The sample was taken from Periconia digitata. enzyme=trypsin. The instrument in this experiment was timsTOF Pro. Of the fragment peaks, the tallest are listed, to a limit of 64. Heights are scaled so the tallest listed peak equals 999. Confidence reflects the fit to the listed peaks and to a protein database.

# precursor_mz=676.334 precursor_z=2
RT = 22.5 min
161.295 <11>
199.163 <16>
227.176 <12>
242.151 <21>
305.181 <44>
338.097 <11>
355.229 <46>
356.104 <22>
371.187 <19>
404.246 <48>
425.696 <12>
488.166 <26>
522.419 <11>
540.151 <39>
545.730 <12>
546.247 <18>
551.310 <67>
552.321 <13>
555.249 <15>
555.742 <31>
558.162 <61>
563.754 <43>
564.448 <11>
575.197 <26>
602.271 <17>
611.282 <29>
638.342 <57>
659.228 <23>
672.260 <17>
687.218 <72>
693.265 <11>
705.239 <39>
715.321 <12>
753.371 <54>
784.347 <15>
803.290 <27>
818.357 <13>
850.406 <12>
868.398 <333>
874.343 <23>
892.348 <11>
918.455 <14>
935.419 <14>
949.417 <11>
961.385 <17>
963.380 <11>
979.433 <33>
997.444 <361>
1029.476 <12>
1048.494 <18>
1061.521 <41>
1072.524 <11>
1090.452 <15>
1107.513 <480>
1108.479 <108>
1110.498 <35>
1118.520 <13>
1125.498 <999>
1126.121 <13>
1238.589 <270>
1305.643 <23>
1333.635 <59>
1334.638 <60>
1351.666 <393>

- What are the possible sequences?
    ILQEDDSFVASK, probability 99%

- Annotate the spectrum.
  1125.498: y10 | 1107.513: y10-18 | 1351.666: precursor | 997.444: y9 | 868.398: y8 | 1238.589: y11 | 1108.479: y10-17 | 551.310: y5 | 638.342: y6 | 753.371: y7 | 404.246: y4 | 355.229: b3 | 305.181: y3 | 979.433: y9-18 | 611.282: y11-17(2+) | 371.187: internal-LQE | 784.347: b7-17 | 1118.520: b10 | 425.696: y8-18(2+) | 850.406: y8-18 | 1029.476: b9-18 | 227.176: b2

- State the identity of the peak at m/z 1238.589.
  You are looking at y11 at m/z 1238.589, which corresponds to the last 11 residues (LQEDDSFVASK), charge 1+.

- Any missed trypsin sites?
  None were missed.

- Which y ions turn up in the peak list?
  y3, y4, y5, y6, y7, y8, y9, y10 and y11.